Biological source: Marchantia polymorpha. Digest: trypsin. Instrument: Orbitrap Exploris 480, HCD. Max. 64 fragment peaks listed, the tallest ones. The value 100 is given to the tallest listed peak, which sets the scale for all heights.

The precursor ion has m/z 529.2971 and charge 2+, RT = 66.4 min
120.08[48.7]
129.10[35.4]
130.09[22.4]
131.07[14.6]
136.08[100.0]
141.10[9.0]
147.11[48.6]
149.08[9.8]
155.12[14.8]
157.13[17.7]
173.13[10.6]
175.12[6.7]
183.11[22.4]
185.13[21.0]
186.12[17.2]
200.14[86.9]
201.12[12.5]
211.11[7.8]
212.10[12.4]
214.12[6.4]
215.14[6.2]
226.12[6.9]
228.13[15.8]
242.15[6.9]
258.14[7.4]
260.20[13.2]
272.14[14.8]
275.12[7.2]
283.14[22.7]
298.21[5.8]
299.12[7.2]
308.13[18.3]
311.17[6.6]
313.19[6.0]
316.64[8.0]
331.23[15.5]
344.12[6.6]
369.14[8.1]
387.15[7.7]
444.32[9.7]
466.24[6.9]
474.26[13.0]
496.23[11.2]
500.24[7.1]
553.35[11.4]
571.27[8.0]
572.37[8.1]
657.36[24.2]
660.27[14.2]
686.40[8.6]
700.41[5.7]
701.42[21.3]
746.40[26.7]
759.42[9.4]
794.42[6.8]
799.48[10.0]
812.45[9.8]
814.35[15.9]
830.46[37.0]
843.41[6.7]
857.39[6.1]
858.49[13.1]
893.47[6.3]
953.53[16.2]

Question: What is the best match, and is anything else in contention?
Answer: NLEEQLAIK (confidence 0.99)

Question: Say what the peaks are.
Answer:
- y1-H2O+, 129.10
- y1-NH3+, 130.09
- y1+, 147.11
- a2+, 200.14
- b2-NH3+, 211.11
- b2+, 228.13
- y2+, 260.20
- internal LAI, 298.21
- internal QLA, 313.19
- y3+, 331.23
- internal EEQ-H2O, 369.14
- internal EEQ, 387.15
- y4+, 444.32
- internal LEEQ, 500.24
- y5+, 572.37
- y6+, 701.42
- y7-H2O+, 812.45
- y7+, 830.46
- b8-H2O+, 893.47

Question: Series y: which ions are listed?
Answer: y1, y2, y3, y4, y5, y6 and y7.

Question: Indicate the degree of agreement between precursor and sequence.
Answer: The theoretical m/z is 529.2980, which gives an error of -1.8 ppm.

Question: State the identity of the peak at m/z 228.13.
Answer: At m/z 228.13 the ion is b2+, which denotes the first 2 residues (NL), charge 1+.

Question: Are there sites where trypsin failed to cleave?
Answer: The peptide contains none.